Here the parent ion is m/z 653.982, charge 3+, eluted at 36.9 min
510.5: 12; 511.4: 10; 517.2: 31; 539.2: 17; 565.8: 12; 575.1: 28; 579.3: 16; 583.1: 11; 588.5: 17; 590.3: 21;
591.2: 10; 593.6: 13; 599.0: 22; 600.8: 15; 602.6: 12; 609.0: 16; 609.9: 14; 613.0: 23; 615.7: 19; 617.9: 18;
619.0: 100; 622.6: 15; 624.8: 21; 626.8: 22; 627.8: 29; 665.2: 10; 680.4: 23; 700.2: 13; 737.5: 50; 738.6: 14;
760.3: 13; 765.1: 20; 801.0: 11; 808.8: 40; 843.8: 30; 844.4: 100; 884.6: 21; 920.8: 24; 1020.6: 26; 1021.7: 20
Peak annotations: {"y7": 737.5, "y14 2+": 808.8, "y5": 517.2, "y6": 680.4, "y13 2+": 765.1, "y10 2+": 588.5, "y7 iso1": 738.6}
Interpretation: C[+71.0371]VASSHEKYFGYTGALR (prob. 70%)
Precursor neutral mass: 1958.924 Da

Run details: Sample origin: Gallus gallus. Conditions of this sample: strain: Lohmann Tradition laying hens; material: egg vitelline membrane; time: 28 days storage; treatment: storage at 20 °C. Proteins were digested with trypsin. Data acquired on LTQ Orbitrap Velos. Fragments were measured at unit resolution, so match them within 0.5 m/z.